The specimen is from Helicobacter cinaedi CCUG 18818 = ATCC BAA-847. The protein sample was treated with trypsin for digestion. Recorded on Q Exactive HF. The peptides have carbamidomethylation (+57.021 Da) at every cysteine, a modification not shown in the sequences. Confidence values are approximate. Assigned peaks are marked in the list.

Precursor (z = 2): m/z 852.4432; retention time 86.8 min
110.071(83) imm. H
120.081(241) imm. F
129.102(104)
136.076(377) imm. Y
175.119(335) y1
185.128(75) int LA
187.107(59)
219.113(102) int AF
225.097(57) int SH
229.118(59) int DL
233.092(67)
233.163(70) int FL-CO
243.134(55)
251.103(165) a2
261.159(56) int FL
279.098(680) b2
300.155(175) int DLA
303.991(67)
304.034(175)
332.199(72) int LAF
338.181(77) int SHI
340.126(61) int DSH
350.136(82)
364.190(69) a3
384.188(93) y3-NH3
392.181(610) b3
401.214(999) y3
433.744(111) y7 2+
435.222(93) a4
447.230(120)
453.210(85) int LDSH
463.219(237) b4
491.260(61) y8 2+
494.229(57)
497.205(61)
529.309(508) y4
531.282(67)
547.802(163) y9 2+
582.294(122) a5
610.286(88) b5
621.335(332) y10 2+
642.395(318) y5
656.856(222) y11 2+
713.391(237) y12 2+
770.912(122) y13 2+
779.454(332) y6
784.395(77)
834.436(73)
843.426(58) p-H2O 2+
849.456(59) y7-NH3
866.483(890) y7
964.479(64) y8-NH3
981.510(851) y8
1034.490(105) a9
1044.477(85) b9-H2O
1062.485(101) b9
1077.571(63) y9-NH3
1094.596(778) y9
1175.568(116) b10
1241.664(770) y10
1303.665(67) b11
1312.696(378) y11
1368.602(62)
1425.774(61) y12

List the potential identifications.
YDLAFLDSHIKPER, 99%